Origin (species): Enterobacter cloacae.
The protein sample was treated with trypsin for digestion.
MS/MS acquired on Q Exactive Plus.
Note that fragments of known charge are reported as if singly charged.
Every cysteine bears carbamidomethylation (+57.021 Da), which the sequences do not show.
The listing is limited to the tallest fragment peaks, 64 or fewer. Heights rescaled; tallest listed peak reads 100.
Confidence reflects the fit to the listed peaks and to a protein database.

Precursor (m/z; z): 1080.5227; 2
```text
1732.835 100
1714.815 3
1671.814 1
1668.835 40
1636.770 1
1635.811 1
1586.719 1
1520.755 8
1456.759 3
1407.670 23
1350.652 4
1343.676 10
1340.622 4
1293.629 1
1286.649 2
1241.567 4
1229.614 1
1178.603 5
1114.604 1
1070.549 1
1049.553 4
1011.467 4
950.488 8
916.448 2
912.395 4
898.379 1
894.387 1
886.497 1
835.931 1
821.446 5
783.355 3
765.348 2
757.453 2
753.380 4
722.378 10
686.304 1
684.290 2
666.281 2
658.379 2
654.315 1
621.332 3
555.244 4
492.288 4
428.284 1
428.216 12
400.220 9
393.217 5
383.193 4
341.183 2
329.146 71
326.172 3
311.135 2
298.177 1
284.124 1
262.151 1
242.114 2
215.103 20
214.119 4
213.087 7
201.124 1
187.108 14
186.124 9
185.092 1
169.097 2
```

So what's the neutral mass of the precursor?
2159.031 Da, the result of (m/z minus 1.00728) times 2.

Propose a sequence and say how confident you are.
DVNVPDIGGDEVEVTEVM[+15.9949]VK, confident

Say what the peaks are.
int PD-CO = 185.092, int VN-CO = 186.124, a2 = 187.108, int VT = 201.124, int PD = 213.087, int VN = 214.119, b2 = 215.103, b3-H2O = 311.135, int PDI = 326.172, b3 = 329.146, int PDIG = 383.193, y3 = 393.217, a4 = 400.220, b4 = 428.216, y4 = 492.288, int PDIGGD = 555.244, y5 = 621.332, y6-CH4SO = 658.379, y6 = 722.378, b7 = 753.380, y7-CH4SO = 757.453, y7 = 821.446, y8-CH4SO = 886.497, y17(2+) = 916.448, y8 = 950.488, y9 = 1049.553, y10-CH4SO = 1114.604, y10 = 1178.603, y12-CH4SO = 1286.649, y11 = 1293.629, y13-CH4SO = 1343.676, y12 = 1350.652, y13 = 1407.670, y14-CH4SO = 1456.759, y14 = 1520.755, y16-CH4SO = 1668.835, y16-H2O = 1714.815, y16 = 1732.835

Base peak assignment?
The peak at m/z 1732.835 belongs to y16, i.e. the last 16 residues (PDIGGDEVEVTEVMVK), charge 1+.